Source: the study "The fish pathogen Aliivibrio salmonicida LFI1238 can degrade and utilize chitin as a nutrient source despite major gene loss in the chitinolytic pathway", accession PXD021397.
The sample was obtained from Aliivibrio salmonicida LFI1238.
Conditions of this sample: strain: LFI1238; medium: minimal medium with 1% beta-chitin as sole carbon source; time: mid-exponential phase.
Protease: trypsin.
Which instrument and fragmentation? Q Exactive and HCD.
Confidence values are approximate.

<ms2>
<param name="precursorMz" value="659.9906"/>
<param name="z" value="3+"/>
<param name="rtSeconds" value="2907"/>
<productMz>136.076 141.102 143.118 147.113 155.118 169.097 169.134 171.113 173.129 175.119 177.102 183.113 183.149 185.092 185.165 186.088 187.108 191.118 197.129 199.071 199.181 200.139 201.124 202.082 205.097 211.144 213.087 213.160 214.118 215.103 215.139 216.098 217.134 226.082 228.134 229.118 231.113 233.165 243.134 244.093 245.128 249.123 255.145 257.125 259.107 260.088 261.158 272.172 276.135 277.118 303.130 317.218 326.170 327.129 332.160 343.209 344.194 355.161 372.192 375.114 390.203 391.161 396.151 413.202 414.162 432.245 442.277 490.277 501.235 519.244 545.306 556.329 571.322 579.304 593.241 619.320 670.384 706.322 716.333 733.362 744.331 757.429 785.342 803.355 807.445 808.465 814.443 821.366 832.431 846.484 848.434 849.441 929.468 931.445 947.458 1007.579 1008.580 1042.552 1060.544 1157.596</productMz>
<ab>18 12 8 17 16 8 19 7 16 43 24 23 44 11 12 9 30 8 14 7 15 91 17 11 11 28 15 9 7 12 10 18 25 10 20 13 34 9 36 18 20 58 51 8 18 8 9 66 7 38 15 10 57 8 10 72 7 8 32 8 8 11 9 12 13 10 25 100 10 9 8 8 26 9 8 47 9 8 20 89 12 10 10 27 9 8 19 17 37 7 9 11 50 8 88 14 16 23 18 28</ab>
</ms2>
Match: EFLETNSPIDVNEFAPR
Match probability: 99%
Mods: none
Theoretical neutral mass: 1976.9480 Da
Explained intensity: 59%
Bonds covered: 13 of 16
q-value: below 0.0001
Protein match: 5'-nucleotidase (nutA, B6EHI5)
Residues: 531-547
Neutral mass: 1976.950 Da
Assignments: internal AP-CO 141.102; internal AP 169.097; y1 175.119; internal PI-CO 183.149; internal SP 185.092; internal DV-CO 187.108; internal ID-CO 201.124; internal NS 202.082; internal PI 211.144; internal VN 214.118; internal DV 215.103; internal LE-CO 215.139; internal TN 216.098; internal NE-H2O 226.082; internal ID 229.118; internal FL-CO 233.165; internal LE 243.134; internal NE 244.093; a2 249.123; y2-NH3 255.145; b2-H2O 259.107; internal FL 261.158; y2 272.172; b2 277.118; internal TNS 303.130; internal PID 326.170; y3 343.209; b3-H2O 372.192; b3 390.203; internal NEF 391.161; internal SPID 413.202; y4 490.277; b4-H2O 501.235; b4 519.244; y10++ 579.304; y5 619.320; y6 733.362; b7-H2O 803.355; b7 821.366; y7 832.431; y8 947.458; y9 1060.544; y10 1157.596